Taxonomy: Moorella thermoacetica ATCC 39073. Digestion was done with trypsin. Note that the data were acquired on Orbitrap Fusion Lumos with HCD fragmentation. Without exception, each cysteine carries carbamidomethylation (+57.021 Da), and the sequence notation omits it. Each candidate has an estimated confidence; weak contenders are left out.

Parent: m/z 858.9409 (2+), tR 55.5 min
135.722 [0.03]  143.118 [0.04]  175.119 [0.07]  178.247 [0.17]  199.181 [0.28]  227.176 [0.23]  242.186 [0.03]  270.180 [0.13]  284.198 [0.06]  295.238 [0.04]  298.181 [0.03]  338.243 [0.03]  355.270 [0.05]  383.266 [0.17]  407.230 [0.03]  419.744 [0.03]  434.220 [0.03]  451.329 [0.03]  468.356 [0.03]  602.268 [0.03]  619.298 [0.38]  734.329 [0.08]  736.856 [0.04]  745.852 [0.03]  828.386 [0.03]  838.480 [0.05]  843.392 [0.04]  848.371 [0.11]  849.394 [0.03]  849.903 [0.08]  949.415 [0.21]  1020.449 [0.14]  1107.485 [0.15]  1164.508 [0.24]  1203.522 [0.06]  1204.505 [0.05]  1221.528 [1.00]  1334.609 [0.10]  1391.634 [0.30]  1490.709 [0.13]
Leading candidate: LIVGIGGSATNDGGAGMAR (almost certain)
Calculated monoisotopic mass: 1715.8625 Da
Error: +2.8 ppm
Matched intensity: 84%
Bond coverage: 13 of 18
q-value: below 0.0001
Order taken from the database: G13-A15, G16-A18
Fragment assignments: 1221.528 = y14, 619.298 = y7, 1391.634 = y16, 199.181 = a2, 1164.508 = y13, 227.176 = b2, 949.415 = y10, 383.266 = b4, 1107.485 = y12, 1020.449 = y11, 1490.709 = y17, 270.180 = internal IVG, 848.371 = y9, 1334.609 = y15, 734.329 = y8, 175.119 = y1, 1203.522 = y14-H2O, 1204.505 = y14-NH3, 355.270 = a4, 736.856 = y17-H2O++, 434.220 = y4, 602.268 = y7-NH3, 745.852 = y17++